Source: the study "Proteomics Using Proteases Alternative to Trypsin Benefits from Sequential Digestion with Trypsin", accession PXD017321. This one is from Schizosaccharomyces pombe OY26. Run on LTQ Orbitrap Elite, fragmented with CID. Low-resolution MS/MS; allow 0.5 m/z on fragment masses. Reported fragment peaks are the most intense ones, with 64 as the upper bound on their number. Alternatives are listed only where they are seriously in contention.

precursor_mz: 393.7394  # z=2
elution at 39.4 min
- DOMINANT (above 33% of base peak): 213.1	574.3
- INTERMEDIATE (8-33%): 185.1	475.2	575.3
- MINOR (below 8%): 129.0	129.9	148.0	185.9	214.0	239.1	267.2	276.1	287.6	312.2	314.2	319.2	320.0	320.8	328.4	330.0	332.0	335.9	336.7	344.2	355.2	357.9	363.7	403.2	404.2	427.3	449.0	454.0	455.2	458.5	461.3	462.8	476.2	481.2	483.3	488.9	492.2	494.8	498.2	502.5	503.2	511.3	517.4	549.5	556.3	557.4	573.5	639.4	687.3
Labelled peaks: 574.3 is y5, 213.1 is b2, 185.1 is a2, 475.2 is y4, 575.3 is y5 isotope, 312.2 is b3, 687.3 is y6, 148.0 is y1, 287.6 is y5^2, 476.2 is y4 isotope, 404.2 is y3, 639.4 is b6
First choice: VLVAQKE, 99%
Mods: none
Calculated mass: 785.4647 Da
Error: -0.6 ppm
Protein's organism: Schizosaccharomyces pombe
Neutral mass: 785.464 Da
Order not fixed by the main ion series: Q5-K6